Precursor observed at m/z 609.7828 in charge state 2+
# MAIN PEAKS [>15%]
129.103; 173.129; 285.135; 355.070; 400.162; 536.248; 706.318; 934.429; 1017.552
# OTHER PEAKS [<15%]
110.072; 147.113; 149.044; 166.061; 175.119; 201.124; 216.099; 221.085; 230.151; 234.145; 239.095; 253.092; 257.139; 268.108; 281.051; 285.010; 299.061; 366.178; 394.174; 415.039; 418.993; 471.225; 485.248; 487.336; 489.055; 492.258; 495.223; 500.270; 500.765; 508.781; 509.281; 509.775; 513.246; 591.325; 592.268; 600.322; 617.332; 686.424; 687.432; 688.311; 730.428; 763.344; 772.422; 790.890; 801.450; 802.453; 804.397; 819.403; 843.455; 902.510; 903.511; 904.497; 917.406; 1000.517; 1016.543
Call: FHDIPNTC(+57.02)SK - high, 99%
Mods: carbamidomethylation on C8 | Explained intensity: 42% | Bonds covered: 8 of 9 | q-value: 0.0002 | Source protein: Orotidine 5'-phosphate decarboxylase (pyrF, Q9KQT7) | Observed mass: 1217.551 Da
Identified fragments:
110.07 → imm(H)
129.10 → y_1-H2O+
147.11 → y_1+
234.15 → y_2+
257.14 → a_2+
285.14 → b_2+
366.18 → internal HDI
394.17 → y_3+
400.16 → b_3+
485.25 → a_4+
495.22 → y_4+
513.25 → b_4+
536.25 → y_9++
688.31 → y_6-H2O+
706.32 → y_6+
819.40 → y_7+
917.41 → y_8-NH3+
934.43 → y_8+

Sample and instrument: The sample was prepared from Vibrio cholerae O1 biovar El Tor str. N16961. Cells lysed by French Press, membranes pelleted by ultracentrifugation, SDS-PAGE gel cut into 10 bands, in-gel trypsin digestion, nanoLC-MS/MS on Orbitrap Fusion Lumos, data-dependent acquisition. Sample details: strain: N16961; material: membrane fraction; fraction: gel band 10. Proteins were subjected to digestion with trypsin. Mass spectrometer: Orbitrap Fusion Lumos.